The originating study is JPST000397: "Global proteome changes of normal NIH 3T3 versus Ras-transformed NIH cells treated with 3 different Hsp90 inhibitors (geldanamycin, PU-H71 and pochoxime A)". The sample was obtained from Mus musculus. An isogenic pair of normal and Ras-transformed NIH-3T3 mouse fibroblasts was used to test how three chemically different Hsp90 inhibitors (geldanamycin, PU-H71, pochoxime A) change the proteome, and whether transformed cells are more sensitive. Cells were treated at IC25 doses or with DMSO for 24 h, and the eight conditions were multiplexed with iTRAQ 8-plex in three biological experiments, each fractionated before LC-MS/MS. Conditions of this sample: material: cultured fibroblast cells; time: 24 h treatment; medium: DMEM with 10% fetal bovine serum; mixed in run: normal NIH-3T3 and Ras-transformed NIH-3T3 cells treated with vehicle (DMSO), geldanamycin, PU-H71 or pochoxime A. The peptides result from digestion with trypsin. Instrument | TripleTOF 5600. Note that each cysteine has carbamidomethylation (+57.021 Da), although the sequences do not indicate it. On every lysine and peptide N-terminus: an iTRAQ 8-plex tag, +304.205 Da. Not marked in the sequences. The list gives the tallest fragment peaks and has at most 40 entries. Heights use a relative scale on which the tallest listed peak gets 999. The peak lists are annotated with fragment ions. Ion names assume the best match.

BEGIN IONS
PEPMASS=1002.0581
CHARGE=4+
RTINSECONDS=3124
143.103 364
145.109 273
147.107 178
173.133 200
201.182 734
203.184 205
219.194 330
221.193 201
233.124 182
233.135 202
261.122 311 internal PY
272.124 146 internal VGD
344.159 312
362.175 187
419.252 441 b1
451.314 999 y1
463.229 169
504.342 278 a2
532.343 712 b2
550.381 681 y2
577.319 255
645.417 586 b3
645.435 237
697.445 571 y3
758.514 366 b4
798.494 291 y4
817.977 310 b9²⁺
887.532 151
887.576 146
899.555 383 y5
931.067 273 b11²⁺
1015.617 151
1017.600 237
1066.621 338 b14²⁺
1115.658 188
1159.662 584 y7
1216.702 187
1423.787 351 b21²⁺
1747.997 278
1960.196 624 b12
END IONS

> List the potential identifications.
NIILEEGKEILVGDVGQTVDDPYTTFVK
Confidence: 99%

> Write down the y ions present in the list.
y1, y2, y3, y4, y5 and y7.

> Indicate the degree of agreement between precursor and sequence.
Theory gives m/z 1002.0604; the error is then -2.3 ppm.